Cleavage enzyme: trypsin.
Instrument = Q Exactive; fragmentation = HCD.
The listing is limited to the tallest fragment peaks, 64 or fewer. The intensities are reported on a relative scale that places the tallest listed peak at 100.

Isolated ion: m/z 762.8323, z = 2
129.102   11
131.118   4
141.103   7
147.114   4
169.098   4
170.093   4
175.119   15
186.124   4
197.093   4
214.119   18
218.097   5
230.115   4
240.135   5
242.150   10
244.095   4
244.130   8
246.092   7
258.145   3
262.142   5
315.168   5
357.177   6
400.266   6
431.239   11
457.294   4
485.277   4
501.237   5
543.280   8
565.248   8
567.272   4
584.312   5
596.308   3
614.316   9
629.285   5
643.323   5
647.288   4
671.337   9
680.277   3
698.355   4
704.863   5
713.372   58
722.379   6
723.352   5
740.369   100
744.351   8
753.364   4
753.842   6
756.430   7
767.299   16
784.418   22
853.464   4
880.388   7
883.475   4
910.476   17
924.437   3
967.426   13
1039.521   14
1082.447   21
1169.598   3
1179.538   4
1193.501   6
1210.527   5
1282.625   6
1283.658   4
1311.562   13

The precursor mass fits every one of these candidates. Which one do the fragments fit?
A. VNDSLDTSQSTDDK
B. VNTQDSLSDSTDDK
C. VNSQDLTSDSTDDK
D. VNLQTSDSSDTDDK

VNTQDSLSDSTDDK, choice B.

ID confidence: 90%
Explained peaks: y1 at 147.114; y2 at 262.142; y5 at 565.248; y6 at 680.277; y8 at 880.388; y9 at 967.426; y10 at 1082.447; y12 at 1311.562; b2 at 214.119; b3 at 315.168; y1-H2O at 129.102; y2-H2O at 244.130; b2-NH3 at 197.093; a2 at 186.124; parent-H2O++ at 753.842; internal TQ at 230.115; internal QD at 244.095